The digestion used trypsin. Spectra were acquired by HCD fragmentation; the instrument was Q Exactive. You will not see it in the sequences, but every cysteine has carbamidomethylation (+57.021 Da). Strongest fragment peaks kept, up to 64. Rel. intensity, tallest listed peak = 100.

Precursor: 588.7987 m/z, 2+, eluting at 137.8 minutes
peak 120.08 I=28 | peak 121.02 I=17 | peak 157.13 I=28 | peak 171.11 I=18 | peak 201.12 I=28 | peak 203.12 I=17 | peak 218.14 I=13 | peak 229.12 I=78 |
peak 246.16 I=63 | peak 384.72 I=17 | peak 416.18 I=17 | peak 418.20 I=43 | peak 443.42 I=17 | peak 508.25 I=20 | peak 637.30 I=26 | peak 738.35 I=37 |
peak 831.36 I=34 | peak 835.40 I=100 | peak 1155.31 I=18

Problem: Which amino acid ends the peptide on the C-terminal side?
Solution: Arginine, written R.

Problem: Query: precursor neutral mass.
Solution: In daltons, 1175.583, from (m/z − 1.00728) × 2.

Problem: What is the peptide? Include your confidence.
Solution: LDLPTEFDAR
Chance of being right: 99%
Competing matches: none found

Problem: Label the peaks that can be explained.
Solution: 120.08 is immonium F | 201.12 is a_2 | 229.12 is b_2 | 246.16 is y_2 | 418.20 is y_7++ | 508.25 is y_4 | 637.30 is y_5 | 738.35 is y_6 | 835.40 is y_7

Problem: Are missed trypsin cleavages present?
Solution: None present.